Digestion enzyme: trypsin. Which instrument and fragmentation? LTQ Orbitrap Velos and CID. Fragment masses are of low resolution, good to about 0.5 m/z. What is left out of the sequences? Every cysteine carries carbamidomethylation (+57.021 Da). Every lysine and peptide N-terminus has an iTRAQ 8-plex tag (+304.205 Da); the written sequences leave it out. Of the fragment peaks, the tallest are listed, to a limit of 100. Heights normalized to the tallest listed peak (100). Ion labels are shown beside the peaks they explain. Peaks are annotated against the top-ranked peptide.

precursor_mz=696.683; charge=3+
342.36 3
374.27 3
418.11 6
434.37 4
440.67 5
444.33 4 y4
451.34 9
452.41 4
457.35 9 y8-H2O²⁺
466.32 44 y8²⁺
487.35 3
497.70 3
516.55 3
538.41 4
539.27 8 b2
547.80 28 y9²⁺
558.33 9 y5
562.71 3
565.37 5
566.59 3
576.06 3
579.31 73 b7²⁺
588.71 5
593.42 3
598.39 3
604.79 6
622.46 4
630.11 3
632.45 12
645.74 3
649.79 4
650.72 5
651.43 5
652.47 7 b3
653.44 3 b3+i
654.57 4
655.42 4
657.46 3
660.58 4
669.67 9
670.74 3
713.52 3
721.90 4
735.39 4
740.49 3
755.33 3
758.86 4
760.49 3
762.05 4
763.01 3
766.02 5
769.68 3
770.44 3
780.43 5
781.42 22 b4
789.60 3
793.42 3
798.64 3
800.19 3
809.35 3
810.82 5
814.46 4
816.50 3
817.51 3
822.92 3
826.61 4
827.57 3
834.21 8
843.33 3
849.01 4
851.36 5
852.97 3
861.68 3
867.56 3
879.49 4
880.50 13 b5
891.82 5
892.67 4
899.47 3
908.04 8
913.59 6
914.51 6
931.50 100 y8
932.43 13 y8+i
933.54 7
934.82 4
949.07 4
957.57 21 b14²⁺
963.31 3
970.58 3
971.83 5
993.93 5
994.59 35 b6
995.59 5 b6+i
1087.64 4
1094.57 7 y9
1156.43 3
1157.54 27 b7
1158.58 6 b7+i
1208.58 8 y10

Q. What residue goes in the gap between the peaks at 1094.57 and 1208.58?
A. The gap amounts to 114.01; the matching residue is asparagine (N) at residue mass 114.04.

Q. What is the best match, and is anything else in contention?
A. {"SM[Oxidation]LEVNYPM[Oxidation]ENGIVR": "confident"}

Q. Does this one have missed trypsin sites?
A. None present.